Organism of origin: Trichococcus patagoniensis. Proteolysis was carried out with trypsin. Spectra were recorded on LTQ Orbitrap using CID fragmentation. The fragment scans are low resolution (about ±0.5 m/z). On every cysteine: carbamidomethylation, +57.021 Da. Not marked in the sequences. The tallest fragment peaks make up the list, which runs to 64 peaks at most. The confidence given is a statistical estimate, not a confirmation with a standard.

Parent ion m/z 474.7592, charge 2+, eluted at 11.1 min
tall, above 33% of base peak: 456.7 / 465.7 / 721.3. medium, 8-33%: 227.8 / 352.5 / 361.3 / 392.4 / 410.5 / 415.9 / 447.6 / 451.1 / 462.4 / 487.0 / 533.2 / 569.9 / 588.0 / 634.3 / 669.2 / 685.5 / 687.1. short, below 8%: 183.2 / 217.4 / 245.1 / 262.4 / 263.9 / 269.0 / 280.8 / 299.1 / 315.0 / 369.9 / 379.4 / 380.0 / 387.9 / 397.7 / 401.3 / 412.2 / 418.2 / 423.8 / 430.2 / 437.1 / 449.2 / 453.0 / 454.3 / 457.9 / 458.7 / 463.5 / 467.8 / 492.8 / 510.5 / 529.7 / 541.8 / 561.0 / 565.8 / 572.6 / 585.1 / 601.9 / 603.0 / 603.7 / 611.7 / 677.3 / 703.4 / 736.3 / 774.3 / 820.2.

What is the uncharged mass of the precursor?
947.504 Da, where the mass equals 2 times (m/z − 1.00728).

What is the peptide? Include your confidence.
AGVSTATVSR, 0.99

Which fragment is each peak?
462.4 -> y4+, 533.2 -> y5+, 634.3 -> y6+, 721.3 -> y7+, 315.0 -> b4+, 487.0 -> b6+, 588.0 -> b7+, 687.1 -> b8+, 774.3 -> b9+, 245.1 -> y2-NH3+, 703.4 -> y7-H2O+, 669.2 -> b8-H2O+, 361.3 -> y3+ or y7++, 465.7 -> precursor-H2O++, 463.5 -> y4+ M+1

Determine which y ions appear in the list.
y4, y5, y6 and y7.

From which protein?
LacI family transcriptional regulator (C8U37_12915, A0A2T5I961), residues 11 to 20.